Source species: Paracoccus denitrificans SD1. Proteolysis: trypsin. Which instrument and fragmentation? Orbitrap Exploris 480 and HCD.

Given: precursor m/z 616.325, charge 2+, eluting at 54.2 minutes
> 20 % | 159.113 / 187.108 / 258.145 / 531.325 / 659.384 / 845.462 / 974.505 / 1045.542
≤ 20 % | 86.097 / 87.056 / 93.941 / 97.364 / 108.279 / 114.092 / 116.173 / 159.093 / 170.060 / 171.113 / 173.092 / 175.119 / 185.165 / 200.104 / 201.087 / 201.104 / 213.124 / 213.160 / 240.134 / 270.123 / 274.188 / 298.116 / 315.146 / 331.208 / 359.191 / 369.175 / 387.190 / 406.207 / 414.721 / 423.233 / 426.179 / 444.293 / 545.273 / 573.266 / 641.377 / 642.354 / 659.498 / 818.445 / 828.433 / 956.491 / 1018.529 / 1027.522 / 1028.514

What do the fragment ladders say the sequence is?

Taking the precursor at m/z 616.325 with its charge of 2+, we get a neutral mass of 1230.635 Da.

y series, read from the C-terminus, beginning at water plus a proton (19.018):
y1 175.119: +156.101 = R
y2 274.188: +99.069 = V
y3 331.208: +57.020 = G
y4 444.293: +113.085 = L/I
y5 531.325: +87.032 = S
y6 659.384: +128.059 = Q
y7 845.462: +186.078 = W
y8 974.505: +129.043 = E
y9 1045.542: +71.037 = A
What is left from the last y ion to MH+: 186.10 = perhaps S + V (order unknown)

b series (read from the N-terminus; start 1.007, a proton):
b2 187.108: +186.101 = perhaps S + V (order unknown)
b3 258.145: +71.037 = A
b4 387.190: +129.045 = E
b5 573.266: +186.076 = W

These steps get as far as (186.101 Da)AEWQSLGVR, leaving the gaps open. Any L could be I.

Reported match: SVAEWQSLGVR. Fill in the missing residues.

SV accounts for the 186.101 gap (calc. 186.100).
Whole peptide: calculated 1230.636 Da, measured 1230.635.

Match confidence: very strong
Ion assignments: a2 159.113; y9 1045.542; b2 187.108; y7 845.462; y6 659.384; y5 531.325; y8 974.505; b3 258.145; AE internal 201.087; imm W 159.093; y3 331.208; y1 175.119; b4 387.190; AE-CO internal 173.092; y4 444.293; WQ internal 315.146; y7^2+ 423.233; imm L/I 86.097; y6-NH3 642.354; a4 359.191; b4-H2O 369.175; y7-NH3^2+ 414.721; y7-NH3 828.433; y9-NH3 1028.514; y8-H2O 956.491; b3-H2O 240.134; y9-H2O 1027.522; b5 573.266; y2 274.188; y6-H2O 641.377; VA internal 171.113; a5 545.273